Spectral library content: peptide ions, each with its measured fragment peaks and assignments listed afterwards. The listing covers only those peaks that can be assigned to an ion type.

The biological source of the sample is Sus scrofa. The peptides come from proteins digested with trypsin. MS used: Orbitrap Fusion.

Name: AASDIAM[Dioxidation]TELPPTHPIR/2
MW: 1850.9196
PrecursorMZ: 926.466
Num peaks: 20
175.120 95 y1
327.134 38 b4-H2O
345.145 144 b4
385.260 163 y3
387.193 30 int(ASDI)
430.235 63 a5
458.231 53 b5
511.260 30 b6-H2O
522.321 60 y4
720.420 89 y6
754.404 38 y13++
800.445 44 y7-NH3
817.478 999 y7
917.470 33 prec-H2O++
930.564 183 y8
1035.480 74 b10
1059.602 144 y9
1160.661 158 y10
1323.689 188 y11
1394.726 255 y12
Est. probability: 0.90